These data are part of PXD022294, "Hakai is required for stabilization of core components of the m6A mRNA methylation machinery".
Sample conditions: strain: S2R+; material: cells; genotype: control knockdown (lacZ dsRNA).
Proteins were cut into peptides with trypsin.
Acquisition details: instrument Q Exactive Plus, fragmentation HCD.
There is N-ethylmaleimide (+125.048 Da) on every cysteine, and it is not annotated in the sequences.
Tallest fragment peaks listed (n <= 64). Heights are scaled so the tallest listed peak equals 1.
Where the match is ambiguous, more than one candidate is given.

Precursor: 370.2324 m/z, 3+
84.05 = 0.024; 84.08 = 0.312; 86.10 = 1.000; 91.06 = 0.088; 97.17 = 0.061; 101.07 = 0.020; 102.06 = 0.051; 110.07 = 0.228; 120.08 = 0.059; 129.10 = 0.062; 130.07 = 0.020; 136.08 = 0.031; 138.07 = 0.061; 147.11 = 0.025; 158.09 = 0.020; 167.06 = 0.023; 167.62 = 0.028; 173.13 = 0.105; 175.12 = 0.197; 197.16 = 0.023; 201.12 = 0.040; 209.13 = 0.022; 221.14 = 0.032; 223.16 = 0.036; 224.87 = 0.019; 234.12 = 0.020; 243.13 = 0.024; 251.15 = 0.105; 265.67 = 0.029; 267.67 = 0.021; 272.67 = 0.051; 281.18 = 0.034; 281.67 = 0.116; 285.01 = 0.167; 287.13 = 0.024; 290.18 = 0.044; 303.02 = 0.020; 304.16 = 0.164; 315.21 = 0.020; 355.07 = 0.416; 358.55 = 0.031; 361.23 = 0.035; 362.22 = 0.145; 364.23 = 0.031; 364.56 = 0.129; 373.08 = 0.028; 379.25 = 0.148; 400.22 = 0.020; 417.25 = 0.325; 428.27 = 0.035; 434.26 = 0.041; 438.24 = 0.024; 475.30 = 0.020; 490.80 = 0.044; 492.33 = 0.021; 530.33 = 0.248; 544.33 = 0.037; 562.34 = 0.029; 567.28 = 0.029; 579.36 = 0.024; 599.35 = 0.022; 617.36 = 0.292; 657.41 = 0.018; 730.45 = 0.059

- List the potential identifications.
    KLHISLLER: 0.99

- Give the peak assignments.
  m/z 175.12: y1
m/z 304.16: y2
m/z 417.25: y3
m/z 209.13: y3^2
m/z 530.33: y4
m/z 265.67: y4^2
m/z 617.36: y5
m/z 730.45: y6
m/z 434.26: y7^2
m/z 490.80: y8^2
m/z 379.25: b3
m/z 492.33: b4
m/z 579.36: b5
m/z 290.18: b5^2
m/z 158.09: y1-NH3
m/z 287.13: y2-NH3
m/z 400.22: y3-NH3
m/z 599.35: y5-H2O
m/z 361.23: b3-H2O
m/z 362.22: b3-NH3
m/z 475.30: b4-NH3
m/z 562.34: b5-NH3
m/z 281.18: b5-H2O^2
m/z 281.67: b5-NH3^2
m/z 364.23: prec-H2O^3
m/z 364.56: prec-NH3^3
m/z 173.13: internal-IS-CO
m/z 201.12: internal-IS
m/z 223.16: internal-LH-CO
m/z 243.13: internal-LE
m/z 251.15: internal-LH
m/z 84.05: E-H2O immonium
m/z 84.08: K-NH3 immonium
m/z 86.10: L/I immonium
m/z 102.06: E immonium
m/z 110.07: H immonium